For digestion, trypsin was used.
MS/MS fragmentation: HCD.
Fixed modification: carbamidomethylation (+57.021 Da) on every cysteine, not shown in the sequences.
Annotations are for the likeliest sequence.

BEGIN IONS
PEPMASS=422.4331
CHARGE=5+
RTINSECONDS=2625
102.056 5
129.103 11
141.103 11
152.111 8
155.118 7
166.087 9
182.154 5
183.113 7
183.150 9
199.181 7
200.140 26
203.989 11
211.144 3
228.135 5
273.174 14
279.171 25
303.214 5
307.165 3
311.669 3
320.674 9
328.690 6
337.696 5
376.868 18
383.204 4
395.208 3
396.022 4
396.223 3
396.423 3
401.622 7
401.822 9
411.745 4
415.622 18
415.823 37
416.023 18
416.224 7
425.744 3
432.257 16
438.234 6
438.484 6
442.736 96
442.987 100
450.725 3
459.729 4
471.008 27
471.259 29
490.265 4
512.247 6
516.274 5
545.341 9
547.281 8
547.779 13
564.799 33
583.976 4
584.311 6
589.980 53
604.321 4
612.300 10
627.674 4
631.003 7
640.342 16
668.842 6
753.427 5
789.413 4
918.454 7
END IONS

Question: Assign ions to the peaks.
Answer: 303.214 y2 | 152.111 y2(2+) | 432.257 y3 | 545.341 y4 | 273.174 y4(2+) | 337.696 y5(2+) | 789.413 y6 | 395.208 y6(2+) | 918.454 y7 | 459.729 y7(2+) | 516.274 y8(2+) | 564.799 y9(2+) | 376.868 y9(3+) | 589.980 y14(3+) | 627.674 y15(3+) | 228.135 b2 | 129.103 y1-H2O | 328.690 y5-H2O(2+) | 450.725 y7-H2O(2+) | 200.140 a2 | 383.204 int. PRE | 512.247 int. PREE | 640.342 int. PREEK | 102.056 imm(E)

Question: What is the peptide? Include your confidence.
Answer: NIIPREEKPIEDEIERK
Assignment confidence: 0.99